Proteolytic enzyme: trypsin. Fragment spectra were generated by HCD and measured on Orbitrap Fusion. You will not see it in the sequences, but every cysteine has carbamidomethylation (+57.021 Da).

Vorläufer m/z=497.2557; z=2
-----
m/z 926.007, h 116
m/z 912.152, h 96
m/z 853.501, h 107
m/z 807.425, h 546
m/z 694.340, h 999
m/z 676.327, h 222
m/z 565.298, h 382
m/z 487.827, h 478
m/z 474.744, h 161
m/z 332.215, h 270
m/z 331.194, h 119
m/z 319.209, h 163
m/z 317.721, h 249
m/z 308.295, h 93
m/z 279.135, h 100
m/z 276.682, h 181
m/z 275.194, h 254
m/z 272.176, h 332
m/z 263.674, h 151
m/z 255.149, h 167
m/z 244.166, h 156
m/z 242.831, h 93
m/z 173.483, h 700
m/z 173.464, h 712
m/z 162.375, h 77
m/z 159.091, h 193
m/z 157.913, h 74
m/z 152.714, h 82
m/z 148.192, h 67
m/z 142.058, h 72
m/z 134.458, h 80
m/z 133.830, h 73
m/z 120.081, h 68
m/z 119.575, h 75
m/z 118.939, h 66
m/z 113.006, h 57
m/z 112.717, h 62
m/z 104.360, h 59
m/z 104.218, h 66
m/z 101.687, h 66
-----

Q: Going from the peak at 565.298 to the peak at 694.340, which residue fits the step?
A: The step is 129.042; glutamate (E) has residue mass 129.043 and matches it.

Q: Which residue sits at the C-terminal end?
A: It is lysine (K).

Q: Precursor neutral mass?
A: 992.497 Da, which is the difference m/z − 1.00728 multiplied by 2.

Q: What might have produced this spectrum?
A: WLESFSPK, very high, 98%

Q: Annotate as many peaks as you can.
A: y6 694.340, y7 807.425, y5 565.298, a2 272.176, y6-18 676.327, Imm-W 159.091, y2 244.166, y3 331.194, Imm-F 120.081